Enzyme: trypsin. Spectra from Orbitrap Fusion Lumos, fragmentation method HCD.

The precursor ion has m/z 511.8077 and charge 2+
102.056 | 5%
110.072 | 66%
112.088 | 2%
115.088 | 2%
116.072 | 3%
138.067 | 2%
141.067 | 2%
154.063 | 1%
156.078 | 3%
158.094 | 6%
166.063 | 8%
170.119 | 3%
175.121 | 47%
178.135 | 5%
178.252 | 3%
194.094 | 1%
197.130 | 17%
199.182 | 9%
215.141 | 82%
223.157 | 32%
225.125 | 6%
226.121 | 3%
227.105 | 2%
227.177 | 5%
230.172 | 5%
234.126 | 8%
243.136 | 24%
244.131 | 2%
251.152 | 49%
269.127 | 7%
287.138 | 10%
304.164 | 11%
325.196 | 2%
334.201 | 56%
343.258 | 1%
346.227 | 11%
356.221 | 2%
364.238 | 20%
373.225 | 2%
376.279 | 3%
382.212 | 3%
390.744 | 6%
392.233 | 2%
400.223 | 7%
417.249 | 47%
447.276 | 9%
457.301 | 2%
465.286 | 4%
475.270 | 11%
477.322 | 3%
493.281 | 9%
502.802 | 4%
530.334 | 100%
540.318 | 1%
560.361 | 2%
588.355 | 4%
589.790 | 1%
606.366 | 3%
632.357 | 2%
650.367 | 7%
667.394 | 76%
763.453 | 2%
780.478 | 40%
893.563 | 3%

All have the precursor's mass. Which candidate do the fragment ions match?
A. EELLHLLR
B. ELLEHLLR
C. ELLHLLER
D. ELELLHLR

Choose C, ELLHLLER. Ion matches (b and y): 3 for A, 9 for B, 13 for C and 6 for D.

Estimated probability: 0.99
Peaks accounted for:
102.056 → a1
110.072 → immonium H
112.088 → immonium R-NH3
158.094 → y1-NH3
175.121 → y1
199.182 → int(LL-CO)
215.141 → a2
223.157 → int(LH-CO)
225.125 → b2-H2O
227.177 → int(LL)
243.136 → b2
251.152 → int(LH)
287.138 → y2-NH3
304.164 → y2
325.196 → y5-H2O++
334.201 → y5++
356.221 → b3
364.238 → int(LLH)
390.744 → y6++
400.223 → y3-NH3
417.249 → y3
465.286 → a4
475.270 → b4-H2O
477.322 → int(LLHL)
493.281 → b4
502.802 → p-H2O++
530.334 → y4
588.355 → b5-H2O
606.366 → b5
650.367 → y5-NH3
667.394 → y5
763.453 → y6-NH3
780.478 → y6
893.563 → y7